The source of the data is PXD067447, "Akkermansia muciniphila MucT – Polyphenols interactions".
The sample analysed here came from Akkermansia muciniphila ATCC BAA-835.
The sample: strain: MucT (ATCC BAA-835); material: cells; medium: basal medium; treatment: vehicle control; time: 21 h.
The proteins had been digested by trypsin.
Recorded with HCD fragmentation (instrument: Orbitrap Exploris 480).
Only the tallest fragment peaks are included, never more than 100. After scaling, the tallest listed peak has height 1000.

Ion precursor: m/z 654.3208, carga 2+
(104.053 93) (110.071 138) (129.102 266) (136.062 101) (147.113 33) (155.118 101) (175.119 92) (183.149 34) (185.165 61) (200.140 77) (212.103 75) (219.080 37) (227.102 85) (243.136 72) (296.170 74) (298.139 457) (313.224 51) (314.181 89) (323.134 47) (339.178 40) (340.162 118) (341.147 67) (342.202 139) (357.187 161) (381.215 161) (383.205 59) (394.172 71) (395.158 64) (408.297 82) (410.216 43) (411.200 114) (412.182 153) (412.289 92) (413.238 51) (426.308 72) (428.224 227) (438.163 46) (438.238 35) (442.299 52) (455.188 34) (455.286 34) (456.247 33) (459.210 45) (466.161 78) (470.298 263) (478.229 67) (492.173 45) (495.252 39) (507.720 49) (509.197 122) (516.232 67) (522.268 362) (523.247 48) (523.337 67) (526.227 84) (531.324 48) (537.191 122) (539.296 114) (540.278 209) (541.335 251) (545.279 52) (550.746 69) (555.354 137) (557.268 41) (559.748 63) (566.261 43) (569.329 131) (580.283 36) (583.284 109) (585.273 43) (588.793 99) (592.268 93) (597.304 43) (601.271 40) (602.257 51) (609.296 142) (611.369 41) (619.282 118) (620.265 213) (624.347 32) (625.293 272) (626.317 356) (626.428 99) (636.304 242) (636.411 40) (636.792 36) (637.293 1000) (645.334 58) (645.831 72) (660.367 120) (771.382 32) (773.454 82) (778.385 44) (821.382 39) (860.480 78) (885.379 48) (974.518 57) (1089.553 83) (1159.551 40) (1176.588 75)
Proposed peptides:
1. MSDNSIEEKVR, probable
Modifications: none
Molecular formula: C52H90N16O21S
Calculated monoisotopic mass: 1306.6187 Da
Precursor error: +6.4 ppm
Backbone bonds with an ion: 8 of 10
Taxon: Akkermansia muciniphila
Order taken from the database: E8-V10
Ions assigned: immonium M 104.053, y1 175.119, b2 219.080, y4 531.324, y9^2 545.279, y10-NH3^2 580.283, y10^2 588.793, y5 660.367, y6 773.454, y7 860.480, y8 974.518, y9 1089.553, y10-NH3 1159.551, y10 1176.588